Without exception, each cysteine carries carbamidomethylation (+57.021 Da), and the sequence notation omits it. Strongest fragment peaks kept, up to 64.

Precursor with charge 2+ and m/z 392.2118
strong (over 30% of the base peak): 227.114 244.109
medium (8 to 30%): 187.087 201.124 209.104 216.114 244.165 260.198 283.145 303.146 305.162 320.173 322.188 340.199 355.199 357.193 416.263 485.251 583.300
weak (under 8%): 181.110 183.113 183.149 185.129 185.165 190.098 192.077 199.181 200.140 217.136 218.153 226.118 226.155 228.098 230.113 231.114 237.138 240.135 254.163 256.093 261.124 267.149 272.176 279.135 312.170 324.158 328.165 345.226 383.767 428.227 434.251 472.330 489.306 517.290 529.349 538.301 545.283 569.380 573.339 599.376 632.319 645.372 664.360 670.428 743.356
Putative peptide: TVGWIAH
Confidence: leaning
Neutral mass: 782.409 Da
What each peak is:
227.114 y2
340.199 y3
583.300 y5
201.124 b2
209.104 y2-H2O
322.188 y3-H2O
183.113 b2-H2O
240.135 b3-H2O

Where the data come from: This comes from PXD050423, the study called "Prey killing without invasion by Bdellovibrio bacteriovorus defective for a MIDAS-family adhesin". Conditions of this sample: organism: Escherichia coli prey with Bdellovibrio bacteriovorus predator; strain: B. bacteriovorus HD100 Δbd0875 on E. coli S17-1; material: empty bdelloplasts enriched by Percoll gradient; genotype: predator deletion of bd0875 (MIDAS adhesin). Protein cleavage by trypsin. Run on Q Exactive, fragmented with HCD.